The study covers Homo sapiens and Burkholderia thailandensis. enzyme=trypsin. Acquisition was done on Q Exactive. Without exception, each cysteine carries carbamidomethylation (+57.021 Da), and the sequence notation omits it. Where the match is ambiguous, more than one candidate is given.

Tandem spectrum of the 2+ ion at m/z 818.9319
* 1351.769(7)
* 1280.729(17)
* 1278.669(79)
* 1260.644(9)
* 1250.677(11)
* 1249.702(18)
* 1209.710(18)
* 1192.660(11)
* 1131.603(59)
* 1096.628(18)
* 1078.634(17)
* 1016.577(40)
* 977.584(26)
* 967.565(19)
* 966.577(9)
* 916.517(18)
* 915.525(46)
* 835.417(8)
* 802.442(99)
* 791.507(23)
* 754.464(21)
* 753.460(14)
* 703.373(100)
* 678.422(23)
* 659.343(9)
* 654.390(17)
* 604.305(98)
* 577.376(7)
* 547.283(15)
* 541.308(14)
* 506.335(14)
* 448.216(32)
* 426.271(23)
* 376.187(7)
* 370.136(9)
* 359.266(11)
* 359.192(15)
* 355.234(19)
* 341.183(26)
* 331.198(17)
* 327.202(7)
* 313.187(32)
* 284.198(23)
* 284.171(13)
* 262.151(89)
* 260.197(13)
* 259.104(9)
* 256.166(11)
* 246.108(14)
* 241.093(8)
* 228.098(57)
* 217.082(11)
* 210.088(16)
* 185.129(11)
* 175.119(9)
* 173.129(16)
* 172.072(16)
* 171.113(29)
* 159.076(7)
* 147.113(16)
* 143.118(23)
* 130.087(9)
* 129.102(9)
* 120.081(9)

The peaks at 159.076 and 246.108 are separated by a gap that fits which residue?
Gap of 87.032 observed, consistent with residue mass 87.032 for serine (S).

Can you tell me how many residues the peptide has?
It contains 16 residues.

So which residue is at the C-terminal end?
R, arginine.

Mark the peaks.
- y7, 703.37
- y8, 802.44
- y6, 604.31
- y2, 262.15
- y12, 1278.67
- y11, 1131.60
- b3-H2O, 228.10
- y9, 915.53
- y10, 1016.58
- y4, 448.22
- int VA, 171.11
- b4-H2O, 341.18
- int VA-CO, 143.12
- int VVGV, 355.23
- a4, 331.20
- b4, 359.19
- y5, 547.28
- b3, 246.11
- int VVG, 256.17
- int DT, 217.08
- y1, 175.12
- imm. F, 120.08
- b8, 835.42
- int VGVA, 327.20
- int IFD, 376.19
- b2, 159.08

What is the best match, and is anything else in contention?
1. ASSIFDTLVVGVADSR (99%)

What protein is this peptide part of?
Phosphopantetheine adenylyltransferase (coaD, Q2T1C2, Burkholderia thailandensis), residues 24 to 39.

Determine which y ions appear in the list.
y1, y2, y4, y5, y6, y7, y8, y9, y10, y11 and y12.